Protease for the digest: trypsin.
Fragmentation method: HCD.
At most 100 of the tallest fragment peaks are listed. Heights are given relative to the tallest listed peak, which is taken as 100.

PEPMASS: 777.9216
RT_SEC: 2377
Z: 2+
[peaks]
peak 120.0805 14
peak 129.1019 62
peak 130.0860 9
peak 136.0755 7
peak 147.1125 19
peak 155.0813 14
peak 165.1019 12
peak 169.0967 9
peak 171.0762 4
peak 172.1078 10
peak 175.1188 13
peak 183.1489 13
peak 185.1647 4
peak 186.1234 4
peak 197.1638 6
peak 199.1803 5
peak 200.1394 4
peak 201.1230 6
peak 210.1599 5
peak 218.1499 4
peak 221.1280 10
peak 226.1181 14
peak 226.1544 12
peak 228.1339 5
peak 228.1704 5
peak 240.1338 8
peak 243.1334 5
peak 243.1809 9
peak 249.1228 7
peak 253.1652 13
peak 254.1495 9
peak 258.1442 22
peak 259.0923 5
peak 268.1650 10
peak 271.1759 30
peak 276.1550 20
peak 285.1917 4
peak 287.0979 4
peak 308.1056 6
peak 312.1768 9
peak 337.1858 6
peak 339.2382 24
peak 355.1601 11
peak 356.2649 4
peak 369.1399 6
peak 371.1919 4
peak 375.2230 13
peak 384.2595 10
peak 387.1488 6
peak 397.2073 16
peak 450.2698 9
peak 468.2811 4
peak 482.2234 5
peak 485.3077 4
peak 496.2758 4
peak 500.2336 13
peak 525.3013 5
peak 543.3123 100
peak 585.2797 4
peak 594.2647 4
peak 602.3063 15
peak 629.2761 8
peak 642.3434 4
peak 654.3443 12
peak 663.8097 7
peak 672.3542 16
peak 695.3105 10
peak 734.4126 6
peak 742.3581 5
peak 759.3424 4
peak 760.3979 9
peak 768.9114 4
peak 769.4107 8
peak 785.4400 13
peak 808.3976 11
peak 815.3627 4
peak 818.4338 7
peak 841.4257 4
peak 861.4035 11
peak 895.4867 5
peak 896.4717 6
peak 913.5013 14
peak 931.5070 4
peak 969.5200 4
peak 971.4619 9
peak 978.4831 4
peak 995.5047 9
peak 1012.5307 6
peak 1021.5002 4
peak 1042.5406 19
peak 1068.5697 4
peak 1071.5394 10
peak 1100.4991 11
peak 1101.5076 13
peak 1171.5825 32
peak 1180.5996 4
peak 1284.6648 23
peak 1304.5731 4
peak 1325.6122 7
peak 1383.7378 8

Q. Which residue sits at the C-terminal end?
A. Lysine, symbol K.

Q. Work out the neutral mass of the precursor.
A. 1553.829 Da, where the mass equals 2 times (m/z − 1.00728).

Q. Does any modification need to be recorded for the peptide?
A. Yes, the peptide is modified: carbamylation on the N-terminus.

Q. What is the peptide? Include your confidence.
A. (carb)-KVIEEQLEPAVEK
Certainty: very high, 99%

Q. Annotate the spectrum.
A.
147.11  y1
276.16  y2
375.22  y3
543.31  y5
672.35  y6
785.44  y7
913.50  y8
1042.54  y9
1171.58  y10
1284.66  y11
1383.74  y12
172.11  b1
271.18  b2
384.26  b3
642.34  b5
1012.53  b8
129.10  y1-H2O
130.09  y1-NH3
258.14  y2-H2O
525.30  y5-H2O
654.34  y6-H2O
895.49  y8-H2O
896.47  y8-NH3
253.17  b2-H2O
254.15  b2-NH3
496.28  b4-NH3
995.50  b8-NH3
243.18  a2
356.26  a3
768.91  p-H2O²⁺
769.41  p-NH3²⁺
169.10  int(PA)
243.13  int(IE)
259.09  int(EE)
268.17  int(PAV)
369.14  int(EEQ-H2O)
371.19  int(EQL)
387.15  int(EEQ)
397.21  int(EPAV)
500.23  int(IEEQ)

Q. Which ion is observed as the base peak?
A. m/z 543.3123 represents y5, namely the last 5 residues (PAVEK), charge 1+.

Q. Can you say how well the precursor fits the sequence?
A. theoretical_mz=777.9223; error=-0.9 ppm.

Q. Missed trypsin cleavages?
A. The missed-cleavage count is 1, with no cut after K1.

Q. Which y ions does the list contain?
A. y1, y2, y3, y5, y6, y7, y8, y9, y10, y11 and y12.